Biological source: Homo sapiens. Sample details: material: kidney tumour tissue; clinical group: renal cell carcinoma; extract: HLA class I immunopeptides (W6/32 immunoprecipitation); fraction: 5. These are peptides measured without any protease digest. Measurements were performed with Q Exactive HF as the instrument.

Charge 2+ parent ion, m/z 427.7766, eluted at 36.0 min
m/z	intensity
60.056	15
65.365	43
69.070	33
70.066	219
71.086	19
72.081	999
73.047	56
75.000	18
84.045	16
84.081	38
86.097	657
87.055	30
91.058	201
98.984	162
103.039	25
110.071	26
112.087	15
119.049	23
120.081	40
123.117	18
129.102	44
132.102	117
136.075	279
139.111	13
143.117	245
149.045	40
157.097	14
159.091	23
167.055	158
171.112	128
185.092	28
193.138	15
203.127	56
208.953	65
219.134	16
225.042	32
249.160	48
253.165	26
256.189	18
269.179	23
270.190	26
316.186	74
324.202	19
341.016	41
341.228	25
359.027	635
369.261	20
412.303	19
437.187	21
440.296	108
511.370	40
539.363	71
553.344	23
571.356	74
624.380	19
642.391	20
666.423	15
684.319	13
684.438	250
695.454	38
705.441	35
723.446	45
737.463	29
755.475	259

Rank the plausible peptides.
- VALRVPSI | 90%
- VAIVRPSI | 5%
More than one peptide fits the precursor and some of the fragments.

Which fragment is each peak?
ion	m/z
immonium P	70.066
immonium V	72.081
immonium L/I	86.097
immonium R-NH3	112.087
y1	132.102
a2	143.117
internal PS-CO	157.097
b2	171.112
internal PS	185.092
y2	219.134
b5^2	270.190
y3	316.186
internal ALR	341.228
internal LRV	369.261
a4	412.303
b4	440.296
a5	511.370
b5	539.363
y5-H2O	553.344
y5	571.356
y6-H2O	666.423
y6	684.438
a7	695.454
b7-H2O	705.441
b7	723.446
y7-H2O	737.463
y7	755.475